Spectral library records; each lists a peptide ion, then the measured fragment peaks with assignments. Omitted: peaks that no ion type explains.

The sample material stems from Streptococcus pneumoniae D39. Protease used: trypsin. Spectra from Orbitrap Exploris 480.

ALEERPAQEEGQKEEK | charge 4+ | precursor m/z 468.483
mz=157.133 int=100.00 <a2>
mz=185.128 int=19.85 <b2>
mz=240.133 int=6.25 <y6^3>
mz=258.143 int=13.06 <y2-H2O>
mz=276.155 int=14.53 <y2>
mz=359.692 int=7.04 <y6^2>
mz=387.189 int=9.56 <y3-H2O>
mz=397.181 int=10.89 <int EER-H2O>
mz=405.199 int=6.32 <y3>
mz=415.195 int=11.27 <int EER>
mz=424.213 int=6.11 <y7^2>
mz=519.922 int=13.26 <y13^3>
mz=520.256 int=14.82 <y13^3+i>
mz=533.288 int=10.56 <y4>
mz=562.933 int=33.11 <y14^3>
mz=582.298 int=12.34 <b5-NH3>
mz=600.634 int=5.37 <y15^3>
mz=600.970 int=6.99 <y15^3+i>
mz=718.374 int=34.16 <y6>
mz=770.859 int=9.53 <y13-NH3^2>
mz=779.385 int=7.23 <y13^2>
mz=829.406 int=6.45 <y7-H2O>
mz=843.904 int=10.72 <y14^2>
mz=847.413 int=14.40 <y7>
mz=958.429 int=5.67 <y8-H2O>
mz=976.458 int=17.22 <y8>
Estimated confidence: 0.99